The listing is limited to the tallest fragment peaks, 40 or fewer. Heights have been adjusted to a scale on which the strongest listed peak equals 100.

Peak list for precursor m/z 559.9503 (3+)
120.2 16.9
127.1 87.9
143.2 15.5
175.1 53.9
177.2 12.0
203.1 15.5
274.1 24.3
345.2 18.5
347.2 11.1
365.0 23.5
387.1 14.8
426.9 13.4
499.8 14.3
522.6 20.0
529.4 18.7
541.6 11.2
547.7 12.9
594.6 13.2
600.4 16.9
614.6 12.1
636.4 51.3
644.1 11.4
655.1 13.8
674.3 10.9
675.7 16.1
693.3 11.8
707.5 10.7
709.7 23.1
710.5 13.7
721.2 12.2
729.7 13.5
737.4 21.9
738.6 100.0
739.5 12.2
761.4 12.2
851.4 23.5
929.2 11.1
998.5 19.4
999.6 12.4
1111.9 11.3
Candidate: AMGFC(+57.02)LFNHAAIAVR - 0.99
Modifications: carbamidomethylation on C5
Calculated monoisotopic mass: 1676.8279 Da
Precursor error: +0.7 ppm
Explained intensity: 51%
Bonds covered: 11 of 14
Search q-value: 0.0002
Neutral mass: 1676.829 Da
Ions assigned:
- 120.2: immonium F
- 175.1: y1
- 203.1: b2
- 274.1: y2
- 345.2: y3
- 499.8: y9++
- 529.4: y5
- 600.4: y6
- 636.4: y11++
- 709.7: y12++
- 737.4: y7
- 738.6: y13++
- 851.4: y8
- 998.5: y9
- 999.6: y9 iso1

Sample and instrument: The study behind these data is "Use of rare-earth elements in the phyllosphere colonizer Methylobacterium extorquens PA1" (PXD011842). The specimen is from Methylorubrum extorquens PA1. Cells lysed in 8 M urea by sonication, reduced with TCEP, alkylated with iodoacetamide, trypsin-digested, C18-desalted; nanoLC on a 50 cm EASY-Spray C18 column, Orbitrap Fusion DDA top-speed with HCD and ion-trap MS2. The sample was digested using trypsin. Acquisition: HCD on Orbitrap Fusion. Fragment tolerance: 0.5 m/z.